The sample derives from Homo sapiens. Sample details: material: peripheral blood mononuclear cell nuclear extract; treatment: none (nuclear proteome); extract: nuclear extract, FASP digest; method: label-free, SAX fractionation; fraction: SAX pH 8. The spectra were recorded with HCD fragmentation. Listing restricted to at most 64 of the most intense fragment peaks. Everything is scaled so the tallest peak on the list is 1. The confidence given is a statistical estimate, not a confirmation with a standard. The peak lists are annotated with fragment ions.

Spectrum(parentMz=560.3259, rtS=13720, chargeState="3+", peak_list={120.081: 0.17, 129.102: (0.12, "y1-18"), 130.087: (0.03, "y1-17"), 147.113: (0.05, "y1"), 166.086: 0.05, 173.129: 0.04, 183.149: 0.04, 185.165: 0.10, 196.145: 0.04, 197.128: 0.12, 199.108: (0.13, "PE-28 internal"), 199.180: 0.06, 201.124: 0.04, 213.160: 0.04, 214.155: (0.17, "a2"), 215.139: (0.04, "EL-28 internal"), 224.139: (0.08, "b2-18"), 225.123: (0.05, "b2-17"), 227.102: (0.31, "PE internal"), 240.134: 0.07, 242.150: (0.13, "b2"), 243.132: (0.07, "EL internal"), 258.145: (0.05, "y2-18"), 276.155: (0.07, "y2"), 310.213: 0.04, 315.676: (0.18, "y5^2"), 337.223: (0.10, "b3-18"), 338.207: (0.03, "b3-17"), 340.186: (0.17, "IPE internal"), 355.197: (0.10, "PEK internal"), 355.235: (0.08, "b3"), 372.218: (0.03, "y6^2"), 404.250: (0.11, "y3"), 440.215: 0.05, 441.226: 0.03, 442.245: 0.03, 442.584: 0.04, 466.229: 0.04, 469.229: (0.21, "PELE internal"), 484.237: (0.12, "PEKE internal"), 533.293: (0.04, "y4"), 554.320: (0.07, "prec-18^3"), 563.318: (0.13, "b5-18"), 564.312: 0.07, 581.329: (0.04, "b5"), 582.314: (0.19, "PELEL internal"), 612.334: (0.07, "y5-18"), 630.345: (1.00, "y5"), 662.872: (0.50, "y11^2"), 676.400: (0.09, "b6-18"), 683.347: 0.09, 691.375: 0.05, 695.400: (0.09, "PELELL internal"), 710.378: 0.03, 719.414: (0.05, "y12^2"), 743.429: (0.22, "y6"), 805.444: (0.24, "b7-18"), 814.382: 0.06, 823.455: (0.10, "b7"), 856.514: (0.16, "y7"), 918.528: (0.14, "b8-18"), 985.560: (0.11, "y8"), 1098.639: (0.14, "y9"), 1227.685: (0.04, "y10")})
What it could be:
1) QLIPELELLPEKEK, 0.99
Modified residues: none | Chemical formula: C77H131N17O24 | Calculated mass: 1677.9553 Da | Mass error: +0.3 ppm | Bond coverage: 12 of 13 | Protein: Double-strand-break repair protein rad21 homolog (RAD21, O60216) | Protein positions: 514-527 | Organism: Homo sapiens | Measured neutral mass: 1677.956 Da